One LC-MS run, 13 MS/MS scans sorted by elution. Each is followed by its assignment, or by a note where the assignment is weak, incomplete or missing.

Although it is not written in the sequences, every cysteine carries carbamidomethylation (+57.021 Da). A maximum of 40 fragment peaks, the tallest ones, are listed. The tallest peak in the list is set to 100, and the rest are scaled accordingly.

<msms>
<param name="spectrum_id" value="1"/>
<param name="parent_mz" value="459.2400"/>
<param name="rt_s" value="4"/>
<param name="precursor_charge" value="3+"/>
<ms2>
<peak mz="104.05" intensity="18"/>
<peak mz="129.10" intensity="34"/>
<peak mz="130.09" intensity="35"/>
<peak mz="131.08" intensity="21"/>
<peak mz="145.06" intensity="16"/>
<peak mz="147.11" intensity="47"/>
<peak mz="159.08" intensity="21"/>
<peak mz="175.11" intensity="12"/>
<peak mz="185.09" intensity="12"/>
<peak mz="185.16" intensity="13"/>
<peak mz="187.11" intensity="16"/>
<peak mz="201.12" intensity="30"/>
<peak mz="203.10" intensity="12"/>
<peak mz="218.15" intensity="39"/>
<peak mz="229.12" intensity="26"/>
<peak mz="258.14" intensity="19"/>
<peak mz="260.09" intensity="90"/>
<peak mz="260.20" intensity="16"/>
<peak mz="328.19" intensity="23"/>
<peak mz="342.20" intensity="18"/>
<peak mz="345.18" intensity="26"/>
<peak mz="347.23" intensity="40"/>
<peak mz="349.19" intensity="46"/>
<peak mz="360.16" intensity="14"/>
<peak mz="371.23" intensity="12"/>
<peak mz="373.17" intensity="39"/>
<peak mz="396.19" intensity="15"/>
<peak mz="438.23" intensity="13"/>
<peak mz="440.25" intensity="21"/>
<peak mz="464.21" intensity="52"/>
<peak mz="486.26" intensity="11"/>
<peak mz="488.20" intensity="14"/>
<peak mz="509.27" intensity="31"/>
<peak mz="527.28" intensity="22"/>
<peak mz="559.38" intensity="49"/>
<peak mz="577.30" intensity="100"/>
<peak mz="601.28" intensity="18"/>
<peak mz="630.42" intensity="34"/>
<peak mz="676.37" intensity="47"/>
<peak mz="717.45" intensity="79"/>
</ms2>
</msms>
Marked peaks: none
Likeliest peptide: no peptide assigned

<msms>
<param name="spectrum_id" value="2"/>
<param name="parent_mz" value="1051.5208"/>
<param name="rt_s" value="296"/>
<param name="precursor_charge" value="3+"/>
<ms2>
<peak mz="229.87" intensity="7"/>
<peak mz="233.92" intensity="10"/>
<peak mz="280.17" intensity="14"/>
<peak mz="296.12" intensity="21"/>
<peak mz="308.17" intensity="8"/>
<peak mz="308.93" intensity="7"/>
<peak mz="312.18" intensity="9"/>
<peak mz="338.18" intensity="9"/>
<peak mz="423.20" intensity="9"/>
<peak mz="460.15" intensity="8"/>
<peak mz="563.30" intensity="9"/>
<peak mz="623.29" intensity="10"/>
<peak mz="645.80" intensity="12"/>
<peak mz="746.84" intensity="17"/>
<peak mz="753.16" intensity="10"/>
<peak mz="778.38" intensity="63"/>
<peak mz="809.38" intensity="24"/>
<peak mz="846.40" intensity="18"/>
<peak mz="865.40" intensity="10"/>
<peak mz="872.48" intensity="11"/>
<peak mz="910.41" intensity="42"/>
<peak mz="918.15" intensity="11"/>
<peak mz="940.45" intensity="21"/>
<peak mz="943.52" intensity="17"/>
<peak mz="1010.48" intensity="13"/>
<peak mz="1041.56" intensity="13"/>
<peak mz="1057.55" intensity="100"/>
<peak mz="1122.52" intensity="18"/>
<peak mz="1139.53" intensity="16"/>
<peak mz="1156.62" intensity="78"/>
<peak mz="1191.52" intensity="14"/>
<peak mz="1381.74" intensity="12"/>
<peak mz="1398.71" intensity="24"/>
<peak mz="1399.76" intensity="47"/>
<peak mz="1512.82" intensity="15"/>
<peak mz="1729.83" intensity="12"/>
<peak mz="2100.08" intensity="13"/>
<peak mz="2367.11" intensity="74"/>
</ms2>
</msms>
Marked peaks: none
Likeliest peptide: unassigned

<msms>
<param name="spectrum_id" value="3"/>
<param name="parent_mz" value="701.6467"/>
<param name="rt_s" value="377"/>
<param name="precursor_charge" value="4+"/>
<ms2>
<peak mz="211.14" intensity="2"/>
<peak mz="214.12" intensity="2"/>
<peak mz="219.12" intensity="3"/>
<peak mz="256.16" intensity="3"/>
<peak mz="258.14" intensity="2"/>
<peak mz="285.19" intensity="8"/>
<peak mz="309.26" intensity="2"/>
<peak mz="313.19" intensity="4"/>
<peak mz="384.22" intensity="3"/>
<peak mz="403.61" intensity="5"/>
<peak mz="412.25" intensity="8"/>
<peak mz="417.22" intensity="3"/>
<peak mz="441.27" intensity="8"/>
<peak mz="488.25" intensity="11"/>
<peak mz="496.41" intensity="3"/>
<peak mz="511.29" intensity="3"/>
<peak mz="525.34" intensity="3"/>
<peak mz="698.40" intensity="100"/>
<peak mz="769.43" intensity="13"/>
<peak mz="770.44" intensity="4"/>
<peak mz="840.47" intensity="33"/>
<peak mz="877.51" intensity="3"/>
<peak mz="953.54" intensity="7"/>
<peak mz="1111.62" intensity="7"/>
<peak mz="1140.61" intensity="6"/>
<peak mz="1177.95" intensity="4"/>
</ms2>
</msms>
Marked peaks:
| m/z | ion |
|---|---|
| 417.22 | y4 |
| 488.25 | y5 +A |
| 698.40 | y7 +PL |
| 769.43 | y8 +A |
| 840.47 | y9 +A |
| 953.54 | y10 +I |
| 1111.62 | y12 +GT |
| 214.12 | b3 +GVG |
| 313.19 | b4 +V |
| 412.25 | b5 +V |
| 525.34 | b6 +I |
| 1140.61 | b11 |
| 285.19 | a4 |
| 211.14 | int PL |
| 256.16 | int VGV |
| 258.14 | int GIS |
Likeliest peptide: GVGVVIAPWNFPVGISVGTIAAPLAAGNR
Posterior probability: 0.90
Runners-up: n/a
Order not shown by the fragments: G1-G3, A7-F11, P12-V17, G18-T19, P23-L24, A26-R29

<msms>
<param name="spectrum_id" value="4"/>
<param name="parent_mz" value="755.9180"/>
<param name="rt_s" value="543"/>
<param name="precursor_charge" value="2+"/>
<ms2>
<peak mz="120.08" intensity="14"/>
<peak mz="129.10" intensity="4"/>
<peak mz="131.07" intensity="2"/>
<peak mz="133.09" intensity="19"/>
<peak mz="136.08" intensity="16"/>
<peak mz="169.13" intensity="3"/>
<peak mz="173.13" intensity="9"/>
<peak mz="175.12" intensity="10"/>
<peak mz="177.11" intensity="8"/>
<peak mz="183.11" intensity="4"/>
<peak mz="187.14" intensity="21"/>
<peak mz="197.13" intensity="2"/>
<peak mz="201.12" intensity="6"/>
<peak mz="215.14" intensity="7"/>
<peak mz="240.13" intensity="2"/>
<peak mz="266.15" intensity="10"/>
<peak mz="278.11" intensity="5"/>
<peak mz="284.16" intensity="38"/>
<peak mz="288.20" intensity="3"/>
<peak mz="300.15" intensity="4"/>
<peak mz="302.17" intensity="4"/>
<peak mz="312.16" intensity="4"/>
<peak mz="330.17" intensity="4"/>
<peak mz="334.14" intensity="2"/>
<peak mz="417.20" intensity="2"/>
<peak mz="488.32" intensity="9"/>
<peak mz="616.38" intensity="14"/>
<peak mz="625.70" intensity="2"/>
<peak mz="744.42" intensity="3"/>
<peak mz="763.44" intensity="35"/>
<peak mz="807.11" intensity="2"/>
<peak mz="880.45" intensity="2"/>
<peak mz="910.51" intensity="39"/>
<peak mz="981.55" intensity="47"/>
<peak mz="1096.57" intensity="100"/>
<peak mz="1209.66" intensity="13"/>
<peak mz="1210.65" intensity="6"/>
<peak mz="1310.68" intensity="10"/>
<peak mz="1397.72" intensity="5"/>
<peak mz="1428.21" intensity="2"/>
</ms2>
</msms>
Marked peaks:
| m/z | ion |
|---|---|
| 175.12 | y1 +R |
| 288.20 | y2 +L |
| 488.32 | y4 +SI |
| 616.38 | y5 +Q |
| 763.44 | y6 +F |
| 910.51 | y7 +F |
| 981.55 | y8 +A |
| 1096.57 | y9 +D |
| 1209.66 | y10 +I |
| 201.12 | b2 +IS |
| 302.17 | b3 +T |
| 183.11 | b2-H2O |
| 284.16 | b3-H2O |
| 173.13 | a2 |
| 187.14 | int TI-CO |
| 197.13 | int TI-H2O |
| 215.14 | int TI |
| 300.15 | int IDA |
| 312.16 | int TID-H2O |
| 330.17 | int TID |
| 334.14 | int DAF |
| 417.20 | int STID |
| 120.08 | immonium F |
Likeliest peptide: ISTIDAFFQSILR
Posterior probability: 0.99
Runners-up: n/a
Order not shown by the fragments: I1-S2, S10-I11

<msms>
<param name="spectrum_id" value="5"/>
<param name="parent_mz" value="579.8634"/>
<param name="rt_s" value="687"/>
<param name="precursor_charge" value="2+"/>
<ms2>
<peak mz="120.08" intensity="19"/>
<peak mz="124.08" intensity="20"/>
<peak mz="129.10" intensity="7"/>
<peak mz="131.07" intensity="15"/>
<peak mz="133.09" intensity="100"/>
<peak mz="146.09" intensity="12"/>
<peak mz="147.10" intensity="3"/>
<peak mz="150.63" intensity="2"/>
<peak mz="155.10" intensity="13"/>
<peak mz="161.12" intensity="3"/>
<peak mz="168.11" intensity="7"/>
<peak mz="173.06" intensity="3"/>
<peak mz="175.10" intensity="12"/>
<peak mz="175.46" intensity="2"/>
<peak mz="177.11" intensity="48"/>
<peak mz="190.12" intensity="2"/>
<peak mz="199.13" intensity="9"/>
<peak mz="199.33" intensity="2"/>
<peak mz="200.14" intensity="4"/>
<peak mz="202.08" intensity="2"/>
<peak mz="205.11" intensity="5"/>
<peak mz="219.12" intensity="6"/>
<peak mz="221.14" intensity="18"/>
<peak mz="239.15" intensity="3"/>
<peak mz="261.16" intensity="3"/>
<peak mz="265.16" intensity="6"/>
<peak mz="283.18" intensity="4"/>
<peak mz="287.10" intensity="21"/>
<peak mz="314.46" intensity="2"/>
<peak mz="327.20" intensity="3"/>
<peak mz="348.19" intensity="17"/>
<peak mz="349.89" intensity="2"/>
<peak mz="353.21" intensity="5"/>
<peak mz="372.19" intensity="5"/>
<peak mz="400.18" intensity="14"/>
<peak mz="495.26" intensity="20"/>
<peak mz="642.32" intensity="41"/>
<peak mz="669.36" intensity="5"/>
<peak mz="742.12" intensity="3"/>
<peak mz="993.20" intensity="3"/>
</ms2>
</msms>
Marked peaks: none
Likeliest peptide: none found
Several fragments fit a peptide of similar m/z: DGNLVIGLSNIFFSNK/3 at m/z 579.98, with b2 173.06, y2 261.16, b3 287.10, y3 348.19, b4 400.18, y4 495.26, y5 642.32

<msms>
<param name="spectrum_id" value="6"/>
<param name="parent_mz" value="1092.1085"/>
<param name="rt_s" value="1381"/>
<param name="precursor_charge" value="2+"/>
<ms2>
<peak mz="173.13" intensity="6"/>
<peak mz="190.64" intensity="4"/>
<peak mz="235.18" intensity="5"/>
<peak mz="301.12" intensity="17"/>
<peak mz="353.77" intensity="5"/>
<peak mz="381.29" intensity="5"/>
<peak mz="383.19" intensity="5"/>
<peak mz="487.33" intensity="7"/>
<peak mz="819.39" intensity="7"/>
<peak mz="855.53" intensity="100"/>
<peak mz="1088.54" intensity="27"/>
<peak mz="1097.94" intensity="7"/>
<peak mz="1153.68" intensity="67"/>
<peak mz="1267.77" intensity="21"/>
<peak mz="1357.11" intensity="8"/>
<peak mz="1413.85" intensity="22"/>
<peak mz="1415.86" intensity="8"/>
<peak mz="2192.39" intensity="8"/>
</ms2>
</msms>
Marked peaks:
| m/z | ion |
|---|---|
| 487.33 | y5 |
| 855.53 | y9 |
| 1153.68 | y12 +GQL |
| 1413.85 | y14 +FL |
| 301.12 | b3 +AND |
Likeliest peptide: ANDLGGLEFLGQLPGTLGALVK
Posterior probability: 0.60
Runners-up: n/a

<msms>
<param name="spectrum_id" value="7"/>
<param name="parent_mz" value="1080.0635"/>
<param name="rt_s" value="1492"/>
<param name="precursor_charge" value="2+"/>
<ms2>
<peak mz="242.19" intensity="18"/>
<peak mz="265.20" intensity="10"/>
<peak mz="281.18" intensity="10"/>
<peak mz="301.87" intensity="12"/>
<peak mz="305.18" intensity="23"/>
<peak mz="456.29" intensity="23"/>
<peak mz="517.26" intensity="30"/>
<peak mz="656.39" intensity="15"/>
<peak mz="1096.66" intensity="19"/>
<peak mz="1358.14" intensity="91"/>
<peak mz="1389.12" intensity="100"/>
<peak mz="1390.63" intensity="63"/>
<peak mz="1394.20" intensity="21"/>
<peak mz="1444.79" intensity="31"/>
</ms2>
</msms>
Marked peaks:
| m/z | ion |
|---|---|
| 456.29 | y4 |
| 1096.66 | y10 |
| 1444.79 | y14 |
Likeliest peptide: AYFGEFGGSFVSELLVPALR
Posterior probability: 0.60
Runners-up: n/a

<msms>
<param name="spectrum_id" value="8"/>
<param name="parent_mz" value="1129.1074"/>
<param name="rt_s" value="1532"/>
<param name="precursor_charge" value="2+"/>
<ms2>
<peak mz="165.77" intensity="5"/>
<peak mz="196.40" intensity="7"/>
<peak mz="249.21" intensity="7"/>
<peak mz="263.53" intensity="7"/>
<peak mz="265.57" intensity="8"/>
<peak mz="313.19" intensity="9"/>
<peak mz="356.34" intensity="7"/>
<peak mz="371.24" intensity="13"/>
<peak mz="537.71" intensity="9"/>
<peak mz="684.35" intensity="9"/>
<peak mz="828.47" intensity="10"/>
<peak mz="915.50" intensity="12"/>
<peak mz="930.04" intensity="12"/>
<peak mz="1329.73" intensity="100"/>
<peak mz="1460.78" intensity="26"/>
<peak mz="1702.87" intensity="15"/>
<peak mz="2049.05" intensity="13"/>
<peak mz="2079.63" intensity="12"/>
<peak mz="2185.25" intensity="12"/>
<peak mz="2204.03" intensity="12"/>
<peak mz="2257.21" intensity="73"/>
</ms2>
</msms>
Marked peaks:
| m/z | ion |
|---|---|
| 371.24 | y3 +PVR |
| 828.47 | y7 |
| 915.50 | y8 +S |
| 1329.73 | y12 |
| 1460.78 | y13 +M |
| 684.35 | b6 |
| 2257.21 | precursor |
| 313.19 | int PSK |
Likeliest peptide: LPSKEELMGMLLSVWTAPVR
Posterior probability: 0.90
Runners-up: n/a
From protein: Large ribosomal subunit protein uL10 (rplJ, A0A2T6TRX1)
Residues: 129-148
Order not shown by the fragments: L1-E6, G9-L12, V14-A17, P18-R20

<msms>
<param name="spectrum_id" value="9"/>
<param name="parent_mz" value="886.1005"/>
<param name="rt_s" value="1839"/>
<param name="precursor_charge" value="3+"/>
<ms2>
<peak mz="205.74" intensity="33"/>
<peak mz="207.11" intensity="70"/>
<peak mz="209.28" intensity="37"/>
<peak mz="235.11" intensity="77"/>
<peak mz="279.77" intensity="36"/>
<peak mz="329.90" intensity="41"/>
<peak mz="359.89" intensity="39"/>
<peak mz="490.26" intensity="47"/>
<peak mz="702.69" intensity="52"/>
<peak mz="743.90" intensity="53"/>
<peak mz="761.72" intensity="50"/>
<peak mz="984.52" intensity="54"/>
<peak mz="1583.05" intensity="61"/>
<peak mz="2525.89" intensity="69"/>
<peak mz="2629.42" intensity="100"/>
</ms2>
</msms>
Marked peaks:
| m/z | ion |
|---|---|
| 984.52 | y7 |
| 743.90 | y11++ |
| 235.11 | b2 +AY |
| 207.11 | a2 |
Likeliest peptide: AYFLEQSDSEIFELIFEEYKR
Posterior probability: 0.60
Runners-up: n/a

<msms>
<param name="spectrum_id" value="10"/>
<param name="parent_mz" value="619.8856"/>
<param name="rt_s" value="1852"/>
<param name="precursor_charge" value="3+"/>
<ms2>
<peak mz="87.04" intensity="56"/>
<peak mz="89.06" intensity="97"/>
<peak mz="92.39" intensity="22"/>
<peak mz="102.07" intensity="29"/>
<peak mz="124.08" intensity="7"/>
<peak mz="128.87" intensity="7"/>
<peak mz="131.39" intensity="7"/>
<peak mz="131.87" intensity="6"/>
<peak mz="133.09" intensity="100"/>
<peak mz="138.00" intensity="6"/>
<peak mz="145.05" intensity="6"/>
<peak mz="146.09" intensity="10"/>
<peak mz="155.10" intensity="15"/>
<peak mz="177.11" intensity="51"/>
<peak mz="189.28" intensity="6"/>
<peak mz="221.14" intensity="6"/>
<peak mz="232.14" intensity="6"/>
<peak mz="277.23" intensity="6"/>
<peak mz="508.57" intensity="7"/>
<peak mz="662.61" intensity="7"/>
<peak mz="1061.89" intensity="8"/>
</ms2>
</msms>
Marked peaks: none
Likeliest peptide: unknown

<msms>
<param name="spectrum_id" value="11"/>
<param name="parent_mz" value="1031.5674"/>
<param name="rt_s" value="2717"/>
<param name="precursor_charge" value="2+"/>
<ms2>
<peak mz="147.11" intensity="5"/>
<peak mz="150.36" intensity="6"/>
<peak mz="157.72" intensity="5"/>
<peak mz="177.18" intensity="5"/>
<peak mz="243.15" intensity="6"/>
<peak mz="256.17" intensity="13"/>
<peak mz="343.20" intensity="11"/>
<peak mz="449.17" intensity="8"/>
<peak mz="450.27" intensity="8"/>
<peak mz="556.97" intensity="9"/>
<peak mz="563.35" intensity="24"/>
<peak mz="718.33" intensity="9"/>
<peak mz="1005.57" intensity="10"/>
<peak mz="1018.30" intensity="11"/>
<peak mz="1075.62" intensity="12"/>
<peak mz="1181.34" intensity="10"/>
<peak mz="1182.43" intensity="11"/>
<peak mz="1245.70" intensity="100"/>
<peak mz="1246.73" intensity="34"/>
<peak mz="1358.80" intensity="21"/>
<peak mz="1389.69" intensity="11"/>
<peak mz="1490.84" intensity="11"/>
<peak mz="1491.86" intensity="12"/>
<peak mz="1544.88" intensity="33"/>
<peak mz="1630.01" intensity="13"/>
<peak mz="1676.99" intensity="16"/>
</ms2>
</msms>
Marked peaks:
| m/z | ion |
|---|---|
| 147.11 | y1 +K |
| 450.27 | y4 +FGV |
| 563.35 | y5 +I |
| 1075.62 | y10 |
| 1245.70 | y12 +GL |
| 1358.80 | y13 +I |
| 1544.88 | y15 +AD |
| 256.17 | b3 +VGV |
| 449.17 | int FDAD |
Likeliest peptide: VGVFDADIGLANLDVIFGVK
Posterior probability: 0.90
Runners-up: n/a
From protein: Flagellum site-determining protein YlxH (ylxH, O25678)
Residues: 59-78
Order not shown by the fragments: V1-V3, F4-D5, A6-D7, G9-L10, A11-V15, F17-V19

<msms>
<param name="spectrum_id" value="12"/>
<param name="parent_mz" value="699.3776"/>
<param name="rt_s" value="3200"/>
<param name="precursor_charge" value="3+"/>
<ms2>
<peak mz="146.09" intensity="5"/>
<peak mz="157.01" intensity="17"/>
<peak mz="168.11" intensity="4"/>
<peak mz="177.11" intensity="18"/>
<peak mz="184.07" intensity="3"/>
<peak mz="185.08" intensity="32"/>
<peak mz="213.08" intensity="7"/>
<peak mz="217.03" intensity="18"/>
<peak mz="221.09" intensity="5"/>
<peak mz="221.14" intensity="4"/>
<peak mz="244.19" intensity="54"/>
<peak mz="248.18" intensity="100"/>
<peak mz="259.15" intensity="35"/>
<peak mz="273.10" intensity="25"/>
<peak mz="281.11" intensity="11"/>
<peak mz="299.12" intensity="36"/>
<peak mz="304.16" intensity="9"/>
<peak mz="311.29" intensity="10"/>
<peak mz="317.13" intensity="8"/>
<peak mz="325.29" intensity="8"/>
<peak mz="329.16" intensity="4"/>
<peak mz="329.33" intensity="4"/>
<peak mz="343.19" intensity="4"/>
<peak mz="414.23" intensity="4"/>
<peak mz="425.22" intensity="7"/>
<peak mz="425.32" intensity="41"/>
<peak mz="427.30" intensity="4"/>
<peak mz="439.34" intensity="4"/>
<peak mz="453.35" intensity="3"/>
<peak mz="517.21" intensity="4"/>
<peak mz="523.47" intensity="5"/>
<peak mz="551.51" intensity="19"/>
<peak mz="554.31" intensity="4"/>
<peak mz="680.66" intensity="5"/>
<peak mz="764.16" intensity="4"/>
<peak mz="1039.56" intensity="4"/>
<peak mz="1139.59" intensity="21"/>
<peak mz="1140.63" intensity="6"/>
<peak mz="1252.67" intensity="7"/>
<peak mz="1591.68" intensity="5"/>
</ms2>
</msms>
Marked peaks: none
Likeliest peptide: no confident match

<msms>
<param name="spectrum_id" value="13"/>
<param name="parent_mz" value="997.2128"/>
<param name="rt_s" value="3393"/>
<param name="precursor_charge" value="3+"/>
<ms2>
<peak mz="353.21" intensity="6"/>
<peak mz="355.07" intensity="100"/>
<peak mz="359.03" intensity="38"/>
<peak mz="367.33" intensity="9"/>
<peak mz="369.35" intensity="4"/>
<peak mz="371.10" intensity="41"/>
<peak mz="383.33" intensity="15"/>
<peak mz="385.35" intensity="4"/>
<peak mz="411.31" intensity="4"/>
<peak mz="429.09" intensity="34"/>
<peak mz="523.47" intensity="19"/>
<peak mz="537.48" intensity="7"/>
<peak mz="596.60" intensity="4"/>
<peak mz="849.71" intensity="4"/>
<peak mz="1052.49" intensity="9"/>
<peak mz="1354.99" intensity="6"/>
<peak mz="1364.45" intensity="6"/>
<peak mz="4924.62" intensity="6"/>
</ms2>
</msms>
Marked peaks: none
Likeliest peptide: none found

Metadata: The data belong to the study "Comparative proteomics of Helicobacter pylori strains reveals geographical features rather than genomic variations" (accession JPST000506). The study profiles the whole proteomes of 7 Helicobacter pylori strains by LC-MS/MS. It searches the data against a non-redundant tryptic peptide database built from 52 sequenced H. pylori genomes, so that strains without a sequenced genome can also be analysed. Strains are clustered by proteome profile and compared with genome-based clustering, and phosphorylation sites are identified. Sample details: organism: Helicobacter pylori. Cleaved with trypsin.